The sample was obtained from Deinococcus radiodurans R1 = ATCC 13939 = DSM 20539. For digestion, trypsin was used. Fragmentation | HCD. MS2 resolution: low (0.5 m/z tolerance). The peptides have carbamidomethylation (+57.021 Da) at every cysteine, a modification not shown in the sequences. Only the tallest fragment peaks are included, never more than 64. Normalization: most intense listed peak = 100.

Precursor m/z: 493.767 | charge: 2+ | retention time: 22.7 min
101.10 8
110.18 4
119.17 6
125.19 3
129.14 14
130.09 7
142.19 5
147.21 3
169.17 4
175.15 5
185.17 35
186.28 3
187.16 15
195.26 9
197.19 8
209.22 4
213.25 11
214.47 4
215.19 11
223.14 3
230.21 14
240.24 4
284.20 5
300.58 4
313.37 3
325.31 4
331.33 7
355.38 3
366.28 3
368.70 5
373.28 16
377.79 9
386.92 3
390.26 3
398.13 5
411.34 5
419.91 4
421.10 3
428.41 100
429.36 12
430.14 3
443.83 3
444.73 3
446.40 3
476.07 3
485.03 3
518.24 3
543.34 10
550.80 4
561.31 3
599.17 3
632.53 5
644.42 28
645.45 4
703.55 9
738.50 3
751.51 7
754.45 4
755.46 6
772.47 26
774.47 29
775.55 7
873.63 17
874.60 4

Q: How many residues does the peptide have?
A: 9 residues.

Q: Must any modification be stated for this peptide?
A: No, none to report.

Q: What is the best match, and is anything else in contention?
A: ITQTDPGVR
Match confidence: near certain

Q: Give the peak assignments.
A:
y_1	175.15
a_2	187.16
b_2-H2O	197.19
b_2	215.19
y_3-H2O	313.37
b_3-H2O	325.31
y_3	331.33
y_7-H2O^2	377.79
y_4-NH3	411.34
y_4	428.41
y_4+i	429.36
y_5	543.34
y_6	644.42
y_6+i	645.45
y_7-H2O	754.45
y_7-NH3	755.46
y_7	772.47
y_8	873.63
y_8+i	874.60

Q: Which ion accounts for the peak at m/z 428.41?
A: The ion observed at m/z 428.41 is y_4. It represents the last 4 residues (PGVR), charge 1+.

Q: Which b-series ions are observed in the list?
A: b2.